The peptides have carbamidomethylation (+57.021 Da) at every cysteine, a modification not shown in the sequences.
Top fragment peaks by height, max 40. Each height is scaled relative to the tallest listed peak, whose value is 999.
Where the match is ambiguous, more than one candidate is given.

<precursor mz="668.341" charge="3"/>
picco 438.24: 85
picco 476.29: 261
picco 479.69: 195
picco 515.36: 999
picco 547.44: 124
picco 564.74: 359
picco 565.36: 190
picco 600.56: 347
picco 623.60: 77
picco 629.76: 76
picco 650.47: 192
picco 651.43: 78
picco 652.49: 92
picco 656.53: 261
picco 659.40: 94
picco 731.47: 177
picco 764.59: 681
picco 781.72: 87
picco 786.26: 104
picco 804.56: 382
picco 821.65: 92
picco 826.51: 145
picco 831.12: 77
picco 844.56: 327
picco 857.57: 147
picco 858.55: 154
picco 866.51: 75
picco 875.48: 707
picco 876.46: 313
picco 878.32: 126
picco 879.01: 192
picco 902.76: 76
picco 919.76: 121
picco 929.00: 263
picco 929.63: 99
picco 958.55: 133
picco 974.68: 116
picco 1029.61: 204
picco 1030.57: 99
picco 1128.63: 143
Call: (ac)-MNKTDLVNAVAEQADLTK (confidence 90%) / MNK(ac)TDLVNAVAEQADLTK (confidence 5%)
Modified residues: acetylation on the N-terminus | Chemical formula: C84H143N23O31S | Matched intensity: 71% | Bonds covered: 9 of 17 | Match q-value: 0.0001
Interpreted peaks (first sequence):
picco 438.24: 85 [unknown]
picco 476.29: 261 [y4]
picco 479.69: 195 [unknown]
picco 515.36: 999 [b9(2+)]
picco 547.44: 124 [y5]
picco 564.74: 359 [b10(2+)]
picco 565.36: 190 [unknown]
picco 600.56: 347 [b11(2+)]
picco 623.60: 77 [unknown]
picco 629.76: 76 [y12(2+)]
picco 650.47: 192 [unknown]
picco 651.43: 78 [unknown]
picco 652.49: 92 [unknown]
picco 656.53: 261 [unknown]
picco 659.40: 94 [unknown]
picco 731.47: 177 [unknown]
picco 764.59: 681 [b14(2+)]
picco 781.72: 87 [unknown]
picco 786.26: 104 [unknown]
picco 804.56: 382 [y7]
picco 821.65: 92 [unknown]
picco 826.51: 145 [b7-H2O]
picco 831.12: 77 [unknown]
picco 844.56: 327 [b7]
picco 857.57: 147 [y8-H2O]
picco 858.55: 154 [y16(2+) or y8-NH3]
picco 866.51: 75 [unknown]
picco 875.48: 707 [y8]
picco 876.46: 313 [y8 isotope]
picco 878.32: 126 [unknown]
picco 879.01: 192 [unknown]
picco 902.76: 76 [unknown]
picco 919.76: 121 [unknown]
picco 929.00: 263 [b17(2+)]
picco 929.63: 99 [unknown]
picco 958.55: 133 [b8]
picco 974.68: 116 [y9]
picco 1029.61: 204 [b9]
picco 1030.57: 99 [b9 isotope]
picco 1128.63: 143 [b10]

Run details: The biological material was derived from Staphylococcus aureus subsp. aureus str. Newman. Digestion protease: trypsin. Fragmentation method: CID. MS2 resolution: low (0.5 m/z tolerance).